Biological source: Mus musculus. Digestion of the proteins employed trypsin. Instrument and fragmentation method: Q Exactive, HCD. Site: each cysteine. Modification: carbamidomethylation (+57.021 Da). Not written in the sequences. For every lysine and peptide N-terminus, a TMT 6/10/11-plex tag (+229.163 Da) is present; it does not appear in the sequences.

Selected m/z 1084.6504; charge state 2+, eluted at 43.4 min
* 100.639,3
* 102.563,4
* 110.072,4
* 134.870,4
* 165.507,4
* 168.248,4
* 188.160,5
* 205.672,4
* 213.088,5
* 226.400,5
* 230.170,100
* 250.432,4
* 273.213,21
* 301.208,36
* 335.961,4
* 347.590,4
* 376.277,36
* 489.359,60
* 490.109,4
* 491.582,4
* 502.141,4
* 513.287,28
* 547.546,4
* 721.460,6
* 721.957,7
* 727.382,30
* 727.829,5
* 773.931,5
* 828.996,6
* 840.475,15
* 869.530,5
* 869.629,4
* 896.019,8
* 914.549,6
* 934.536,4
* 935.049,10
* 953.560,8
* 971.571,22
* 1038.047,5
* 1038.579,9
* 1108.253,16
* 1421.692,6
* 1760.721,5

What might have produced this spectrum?
APDVDIKGPNVDIK - 99%

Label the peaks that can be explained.
230.170 = intact tag; 489.359 = y2; 301.208 = b1; 376.277 = y1; 727.382 = b5; 513.287 = b3; 971.571 = y7; 273.213 = a1; 953.560 = y7-H2O; 721.957 = y9++ isotope; 721.460 = y9++; 914.549 = y6; 213.088 = PD internal

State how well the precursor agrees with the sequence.
The calculated value is m/z 1084.6483, and the resulting error is +1.9 ppm.

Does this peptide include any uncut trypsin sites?
1: after K7.

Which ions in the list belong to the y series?
y1, y2, y6, y7 and y9.